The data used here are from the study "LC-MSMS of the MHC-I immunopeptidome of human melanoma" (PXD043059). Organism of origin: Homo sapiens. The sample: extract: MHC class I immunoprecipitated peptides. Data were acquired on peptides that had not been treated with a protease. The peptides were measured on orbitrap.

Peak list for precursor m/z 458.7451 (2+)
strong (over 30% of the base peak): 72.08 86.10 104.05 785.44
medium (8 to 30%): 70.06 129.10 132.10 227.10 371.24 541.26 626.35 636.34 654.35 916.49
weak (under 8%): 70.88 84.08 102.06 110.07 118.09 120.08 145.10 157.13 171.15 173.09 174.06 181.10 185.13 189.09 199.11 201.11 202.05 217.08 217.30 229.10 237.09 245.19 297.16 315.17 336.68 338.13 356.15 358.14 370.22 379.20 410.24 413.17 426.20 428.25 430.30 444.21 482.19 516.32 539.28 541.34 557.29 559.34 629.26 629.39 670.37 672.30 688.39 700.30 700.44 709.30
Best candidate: MPEEGKIL
Confidence: firm
Competing matches: none close
Formula: C40H69N9O13S; Calculated monoisotopic mass: 915.4736 Da; Intensity explained: 67%; Bonds covered: 6 of 7; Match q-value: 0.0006; Protein match: Mediator of RNA polymerase II transcription subunit 24 (MED24, O75448); Protein positions: 533-540; Protein's organism: Homo sapiens; Neutral mass: 915.476 Da
Fragment assignments:
ion	m/z
y1	132.10
y2	245.19
y4	430.30
y5	559.34
y6	688.39
y7	785.44
b2	229.10
b3	358.14
b6	672.30
y5-H2O	541.34
y6-H2O	670.37
a2	201.11
int PE-CO	199.11
int PE	227.10
int EGK-H2O	297.16
int EGK	315.17
int PEE-H2O	338.13
int PEE	356.15
int PEEG	413.17
int EGKI	428.25
int EEGK	444.21
int PEEGK	541.26
int PEEGKI	654.35
Imm-P	70.06
Imm-K-NH3	84.08
Imm-L/I	86.10
Imm-E	102.06
Imm-M	104.05